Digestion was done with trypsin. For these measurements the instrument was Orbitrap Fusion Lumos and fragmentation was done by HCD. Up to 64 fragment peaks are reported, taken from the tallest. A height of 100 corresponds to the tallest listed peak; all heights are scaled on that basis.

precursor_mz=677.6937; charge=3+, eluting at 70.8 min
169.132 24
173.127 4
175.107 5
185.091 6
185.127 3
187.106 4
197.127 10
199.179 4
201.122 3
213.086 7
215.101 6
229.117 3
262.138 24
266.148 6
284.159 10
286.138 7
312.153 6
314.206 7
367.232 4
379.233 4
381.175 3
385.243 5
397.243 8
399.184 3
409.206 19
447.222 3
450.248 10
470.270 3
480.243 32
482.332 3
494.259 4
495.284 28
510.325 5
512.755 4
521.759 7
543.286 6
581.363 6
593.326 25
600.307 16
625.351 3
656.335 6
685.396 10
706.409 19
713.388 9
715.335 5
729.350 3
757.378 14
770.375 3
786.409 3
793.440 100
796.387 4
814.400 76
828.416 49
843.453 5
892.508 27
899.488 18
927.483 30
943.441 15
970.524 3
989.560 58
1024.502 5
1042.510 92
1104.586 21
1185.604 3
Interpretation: VDVRDATGIDPVSLIAFDK - very strong
PTMs: none; Chemical formula: C90H147N23O30; Calculated mass: 2030.0684 Da; Error: -4.5 ppm; Bond coverage: 14 of 18
Annotation:
169.132 24 PV-CO internal
173.127 4 SL-CO internal
175.107 5 ?
185.091 6 DP-CO internal
185.127 3 IA internal
187.106 4 a2
197.127 10 PV internal
199.179 4 ?
201.122 3 SL internal
213.086 7 DP internal
215.101 6 b2
229.117 3 ID internal
262.138 24 y2
266.148 6 PVS-H2O internal
284.159 10 PVS internal
286.138 7 GID internal
312.153 6 DPV internal
314.206 7 SLI internal
367.232 4 ?
379.233 4 ?
381.175 3 ?
385.243 5 SLIA internal
397.243 8 PVSL internal
399.184 3 DPVS internal
409.206 19 y3
447.222 3 IAFD internal
450.248 10 ?
470.270 3 b4
480.243 32 y4
482.332 3 ?
494.259 4 ?
495.284 28 y9²⁺
510.325 5 PVSLI internal
512.755 4 b10-H2O²⁺
521.759 7 b10²⁺
543.286 6 ?
581.363 6 PVSLIA internal
593.326 25 y5
600.307 16 ?
625.351 3 ?
656.335 6 b6
685.396 10 ?
706.409 19 y6
713.388 9 ?
715.335 5 ?
729.350 3 ?
757.378 14 b7
770.375 3 ?
786.409 3 a8
793.440 100 y7
796.387 4 b8-H2O
814.400 76 b8
828.416 49 ?
843.453 5 ?
892.508 27 y8
899.488 18 a9
927.483 30 b9
943.441 15 ?
970.524 3 ?
989.560 58 y9
1024.502 5 b10-H2O
1042.510 92 b10
1104.586 21 y10
1185.604 3 ?